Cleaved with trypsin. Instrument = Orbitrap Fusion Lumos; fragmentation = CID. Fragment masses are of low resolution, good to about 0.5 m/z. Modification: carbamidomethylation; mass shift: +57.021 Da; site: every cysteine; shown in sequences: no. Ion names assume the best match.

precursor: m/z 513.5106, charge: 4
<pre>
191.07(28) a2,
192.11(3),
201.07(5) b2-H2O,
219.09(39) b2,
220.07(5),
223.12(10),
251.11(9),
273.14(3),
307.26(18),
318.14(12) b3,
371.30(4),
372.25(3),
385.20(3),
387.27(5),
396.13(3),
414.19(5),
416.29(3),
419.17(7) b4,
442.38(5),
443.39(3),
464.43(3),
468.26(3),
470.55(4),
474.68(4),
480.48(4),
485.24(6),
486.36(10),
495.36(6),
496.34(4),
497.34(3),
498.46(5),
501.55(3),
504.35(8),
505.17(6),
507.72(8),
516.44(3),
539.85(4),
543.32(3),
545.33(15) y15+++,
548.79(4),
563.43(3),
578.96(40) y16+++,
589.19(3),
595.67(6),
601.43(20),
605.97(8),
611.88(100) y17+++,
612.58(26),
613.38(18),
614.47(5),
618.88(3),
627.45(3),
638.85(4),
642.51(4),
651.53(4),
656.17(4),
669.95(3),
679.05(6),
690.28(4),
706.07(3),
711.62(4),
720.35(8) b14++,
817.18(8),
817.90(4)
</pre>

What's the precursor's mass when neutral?
(m/z − 1.00728) × 4 = 2050.013 Da.

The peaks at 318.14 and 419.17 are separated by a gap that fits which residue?
A difference of 101.03 is observed; it matches threonine (T), residue mass 101.05.

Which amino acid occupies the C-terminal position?
Residue: lysine (K).

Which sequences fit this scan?
SMVTPDMIGHTIGVHDGRK
Estimated probability: 0.95

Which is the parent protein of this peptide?
Small ribosomal subunit protein uS19 (rpsS, U1GDL4), residues 38 to 56.